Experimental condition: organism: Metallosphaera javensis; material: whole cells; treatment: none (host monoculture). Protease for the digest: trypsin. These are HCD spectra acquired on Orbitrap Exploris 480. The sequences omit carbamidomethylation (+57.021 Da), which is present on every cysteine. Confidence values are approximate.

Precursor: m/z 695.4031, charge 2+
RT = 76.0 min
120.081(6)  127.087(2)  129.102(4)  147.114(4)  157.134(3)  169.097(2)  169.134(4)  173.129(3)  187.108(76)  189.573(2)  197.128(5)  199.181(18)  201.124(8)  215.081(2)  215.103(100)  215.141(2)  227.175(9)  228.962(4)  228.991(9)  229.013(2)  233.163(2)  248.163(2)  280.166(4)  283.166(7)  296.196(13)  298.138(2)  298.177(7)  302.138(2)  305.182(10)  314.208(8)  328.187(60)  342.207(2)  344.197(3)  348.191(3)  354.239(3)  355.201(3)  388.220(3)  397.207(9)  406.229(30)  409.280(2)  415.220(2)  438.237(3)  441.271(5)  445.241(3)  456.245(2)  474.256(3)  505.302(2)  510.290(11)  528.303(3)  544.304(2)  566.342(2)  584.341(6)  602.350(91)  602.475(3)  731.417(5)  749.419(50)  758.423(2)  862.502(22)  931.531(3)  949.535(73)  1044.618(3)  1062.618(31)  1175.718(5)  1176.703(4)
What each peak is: b2 = 215.103, y6 = 602.350, a2 = 187.108, y9 = 949.535, b3 = 328.187, y7 = 749.419, y10 = 1062.618, y4 = 406.229, y8 = 862.502, internal-LL-CO = 199.181, internal-LLS-H2O = 296.196, b5-H2O = 510.290, y3 = 305.182, internal-LL = 227.175, internal-LS = 201.124, internal-LLS = 314.208, internal-PVT = 298.177, y6-H2O = 584.341, immonium F = 120.081, b4 = 441.271, internal-PV = 197.128, internal-PV-CO = 169.134, y1 = 147.114, y1-H2O = 129.102, internal-PVT-H2O = 280.166, internal-SLFP = 445.241, y4-H2O = 388.220, internal-LS-CO = 173.129, y10-H2O = 1044.618, b5 = 528.303, y9-H2O = 931.531, internal-SLF = 348.191, internal-FPV = 344.197, y5 = 505.302, y2 = 248.163, internal-PVTGT = 456.245
Match: DVLLSLFPVTGTK
Confidence in the match: 99%
Not ruled out: none close
Formula: C65H108N14O19 | Theoretical neutral mass: 1388.7915 Da | Explained intensity: 89% | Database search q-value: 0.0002